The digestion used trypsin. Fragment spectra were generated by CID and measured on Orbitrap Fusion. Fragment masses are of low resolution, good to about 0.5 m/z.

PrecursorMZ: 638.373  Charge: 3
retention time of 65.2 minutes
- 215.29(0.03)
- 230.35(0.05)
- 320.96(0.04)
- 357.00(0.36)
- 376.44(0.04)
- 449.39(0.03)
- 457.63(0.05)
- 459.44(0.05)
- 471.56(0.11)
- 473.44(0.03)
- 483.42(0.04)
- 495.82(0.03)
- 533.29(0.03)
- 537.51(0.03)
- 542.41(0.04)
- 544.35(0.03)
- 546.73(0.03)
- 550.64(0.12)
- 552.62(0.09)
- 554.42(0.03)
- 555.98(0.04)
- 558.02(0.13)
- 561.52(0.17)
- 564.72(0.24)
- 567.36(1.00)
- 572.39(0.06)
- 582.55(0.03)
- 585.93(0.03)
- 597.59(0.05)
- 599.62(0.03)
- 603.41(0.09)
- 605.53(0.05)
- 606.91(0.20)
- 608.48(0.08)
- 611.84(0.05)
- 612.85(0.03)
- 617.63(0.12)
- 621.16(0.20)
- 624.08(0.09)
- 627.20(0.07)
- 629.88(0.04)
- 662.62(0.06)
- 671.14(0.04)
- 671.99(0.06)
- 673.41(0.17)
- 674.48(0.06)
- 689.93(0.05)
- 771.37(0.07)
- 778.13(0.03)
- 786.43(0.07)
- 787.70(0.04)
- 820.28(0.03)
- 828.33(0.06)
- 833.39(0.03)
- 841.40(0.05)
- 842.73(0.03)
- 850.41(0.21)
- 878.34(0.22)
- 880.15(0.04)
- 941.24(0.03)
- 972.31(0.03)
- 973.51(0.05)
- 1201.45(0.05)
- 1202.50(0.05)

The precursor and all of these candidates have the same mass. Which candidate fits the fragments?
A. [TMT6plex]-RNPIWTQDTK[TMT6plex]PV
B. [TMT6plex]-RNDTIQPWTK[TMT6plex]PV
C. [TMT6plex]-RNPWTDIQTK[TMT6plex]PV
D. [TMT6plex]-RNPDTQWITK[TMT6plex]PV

The peptide is [TMT6plex]-RNPDTQWITK[TMT6plex]PV (D).

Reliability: confident, 99%
Peak labels: 215.29 [y2], 357.00 [b4^2], 471.56 [b6^2], 550.64 [y7^2], 564.72 [b7^2], 567.36 [b10^3], 572.39 [y3], 621.16 [b8^2], 673.41 [y4], 674.48 [y4 isotope], 786.43 [y5], 850.41 [b10^2]